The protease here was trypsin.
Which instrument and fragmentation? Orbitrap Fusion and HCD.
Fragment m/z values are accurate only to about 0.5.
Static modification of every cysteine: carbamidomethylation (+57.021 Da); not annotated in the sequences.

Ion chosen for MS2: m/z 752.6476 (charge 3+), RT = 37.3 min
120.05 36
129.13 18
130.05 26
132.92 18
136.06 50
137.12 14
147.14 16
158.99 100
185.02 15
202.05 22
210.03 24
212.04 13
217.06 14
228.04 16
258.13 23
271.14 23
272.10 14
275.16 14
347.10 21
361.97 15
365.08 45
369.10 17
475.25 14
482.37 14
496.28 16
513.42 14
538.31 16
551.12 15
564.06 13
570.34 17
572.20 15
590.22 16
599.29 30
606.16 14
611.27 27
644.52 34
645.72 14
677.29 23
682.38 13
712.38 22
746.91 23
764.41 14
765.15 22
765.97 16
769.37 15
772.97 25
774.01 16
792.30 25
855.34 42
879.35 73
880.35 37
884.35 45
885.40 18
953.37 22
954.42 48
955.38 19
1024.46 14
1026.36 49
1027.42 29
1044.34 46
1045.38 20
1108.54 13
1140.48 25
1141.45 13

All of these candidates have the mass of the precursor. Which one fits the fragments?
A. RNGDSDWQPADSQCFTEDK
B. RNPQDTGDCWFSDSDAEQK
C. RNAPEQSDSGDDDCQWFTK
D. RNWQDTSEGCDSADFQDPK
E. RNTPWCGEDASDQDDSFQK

RNPQDTGDCWFSDSDAEQK, choice B.

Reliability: very high, 99%
Annotated peaks: [(147.14, "y1"), (275.16, "y2"), (475.25, "y4"), (590.22, "y5"), (677.29, "y6"), (792.30, "y7"), (879.35, "y8"), (1026.36, "y9"), (772.97, "y13++"), (271.14, "b2"), (136.06, "b2++"), (496.28, "b4"), (611.27, "b5"), (712.38, "b6"), (769.37, "b7"), (884.35, "b8"), (1044.34, "b9"), (130.05, "y1-NH3"), (258.13, "y2-NH3"), (572.20, "y5-H2O"), (129.13, "a1 or y1-H2O"), (746.91, "p-H2O+++"), (120.05, "immonium F"), (158.99, "immonium W"), (880.35, "y8 M+1"), (885.40, "b8 M+1"), (1027.42, "y9 M+1"), (1045.38, "b9 M+1")]